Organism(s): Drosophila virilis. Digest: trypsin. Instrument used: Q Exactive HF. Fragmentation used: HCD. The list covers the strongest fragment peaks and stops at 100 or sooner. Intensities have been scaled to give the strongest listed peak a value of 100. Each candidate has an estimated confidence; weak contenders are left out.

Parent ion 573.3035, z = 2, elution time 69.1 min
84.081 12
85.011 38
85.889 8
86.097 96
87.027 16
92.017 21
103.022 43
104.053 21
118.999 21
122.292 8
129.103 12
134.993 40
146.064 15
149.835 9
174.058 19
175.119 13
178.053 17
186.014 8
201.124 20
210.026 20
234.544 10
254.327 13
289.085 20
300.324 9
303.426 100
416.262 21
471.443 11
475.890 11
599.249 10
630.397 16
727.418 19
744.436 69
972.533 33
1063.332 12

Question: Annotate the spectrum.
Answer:
* 175.119 = y1
* 416.262 = y3
* 630.397 = y5
* 744.436 = y6
* 174.058 = b1
* 289.085 = b2
* 727.418 = y6-NH3
* 599.249 = b5-H2O
* 146.064 = a1
* 86.097 = imm L/I
* 104.053 = imm M

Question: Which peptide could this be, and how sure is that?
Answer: [Acetyl]-MDLNTLLQR (confident)